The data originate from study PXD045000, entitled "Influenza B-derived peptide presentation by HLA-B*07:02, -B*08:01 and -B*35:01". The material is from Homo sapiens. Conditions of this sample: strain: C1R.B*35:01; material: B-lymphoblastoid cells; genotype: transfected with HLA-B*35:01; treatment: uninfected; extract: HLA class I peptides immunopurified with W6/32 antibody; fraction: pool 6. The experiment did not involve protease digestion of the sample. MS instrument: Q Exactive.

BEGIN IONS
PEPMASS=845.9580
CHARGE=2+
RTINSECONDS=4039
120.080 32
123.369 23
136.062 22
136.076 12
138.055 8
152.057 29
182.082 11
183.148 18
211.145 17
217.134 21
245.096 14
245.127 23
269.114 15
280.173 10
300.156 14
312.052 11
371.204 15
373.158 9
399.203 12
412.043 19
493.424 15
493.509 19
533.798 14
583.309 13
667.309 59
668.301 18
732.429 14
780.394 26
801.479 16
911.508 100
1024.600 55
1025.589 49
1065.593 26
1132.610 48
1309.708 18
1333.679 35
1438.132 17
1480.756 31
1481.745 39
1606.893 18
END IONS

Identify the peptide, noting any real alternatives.
IPFSNPRVLPGPFSY
Probability correct: 99%

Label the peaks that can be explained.
120.080: F immonium
136.076: Y immonium
182.082: y1
183.148: a2
211.145: b2
217.134: internal-PF-CO
245.127: internal-PF
269.114: y2
399.203: internal-PGPF
667.309: y6
780.394: y7
911.508: b8
1024.600: b9
1132.610: y10
1333.679: y12
1480.756: y13

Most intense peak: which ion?
The m/z 911.508 peak is b8, meaning the first 8 residues (IPFSNPRV), charge 1+.

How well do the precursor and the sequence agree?
Theory gives m/z 845.9512; the error is then +8.0 ppm.

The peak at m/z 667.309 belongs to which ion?
The peak at m/z 667.309 is y6: the last 6 residues (PGPFSY), charge 1+.